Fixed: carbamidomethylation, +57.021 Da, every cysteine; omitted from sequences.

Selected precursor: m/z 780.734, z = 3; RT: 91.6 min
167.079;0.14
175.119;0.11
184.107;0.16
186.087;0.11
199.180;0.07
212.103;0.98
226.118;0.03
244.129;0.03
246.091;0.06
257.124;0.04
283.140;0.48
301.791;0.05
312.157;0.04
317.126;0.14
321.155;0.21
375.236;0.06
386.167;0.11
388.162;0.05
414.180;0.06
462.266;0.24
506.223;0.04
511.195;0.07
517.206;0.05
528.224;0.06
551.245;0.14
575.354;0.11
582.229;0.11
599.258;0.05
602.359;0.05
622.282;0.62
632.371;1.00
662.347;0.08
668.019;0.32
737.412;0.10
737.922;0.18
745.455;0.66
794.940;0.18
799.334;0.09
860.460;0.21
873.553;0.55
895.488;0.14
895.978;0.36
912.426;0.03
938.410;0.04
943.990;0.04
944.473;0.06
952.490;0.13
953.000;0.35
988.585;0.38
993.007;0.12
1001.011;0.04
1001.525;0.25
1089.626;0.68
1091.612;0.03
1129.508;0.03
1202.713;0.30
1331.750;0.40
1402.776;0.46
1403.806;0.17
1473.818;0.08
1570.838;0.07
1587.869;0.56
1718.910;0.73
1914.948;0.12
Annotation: y1 175.119; PN-CO internal 184.107; NA internal 186.087; PN internal 212.103; DK internal 244.129; MN internal 246.091; NAA internal 257.124; PNA internal 283.140; a3 312.157; NAM internal 317.126; y3 375.236; NAAE internal 386.167; AMNA internal 388.162; PNAM internal 414.180; y4 462.266; PNAMN internal 528.224; b5 551.245; y5 575.354; PNAMNA internal 599.258; b6 622.282; y6 632.371; y14²⁺ 737.412; y7 745.455; y8 873.553; y17²⁺ 895.488; b9 938.410; y18-NH3²⁺ 943.990; y18²⁺ 952.490; y9 988.585; y19²⁺ 1001.011; y10 1089.626; y11 1202.713; y12 1331.750; y13 1402.776; y14 1473.818; y15-NH3 1570.838; y15 1587.869; y16 1718.910
Proposed sequence: (pyro)-QDLPNAMNAAEITDKLGLSSLR [99%]
Modifications: cyclisation to pyroglutamate on the N-terminus
Chemical formula: C99H166N28O35S
Intensity explained: 75%
Backbone bonds with an ion: 18 of 21
Protein: ADP-ribosylation factor (SMACR_01609, A0A8S9A3R3)
Residues: 131-152

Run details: Species sampled: Sordaria macrospora. Mycelium ground in liquid nitrogen, buffer extraction, ethanol precipitation, trypsin or GluC digestion; fractionated peptides on Ultimate 3000 nanoLC with Q Exactive HF, or unfractionated on Orbitrap Fusion Lumos for label-free quantification and PRM; PEAKS searches. The sample: strain: R19027 (wild type); genotype: wild type; genome: PRJNA391581; material: mycelium; time: 7 days; medium: BMM liquid medium; method: trypsin digestion, pH 8. Proteolytic enzyme: trypsin.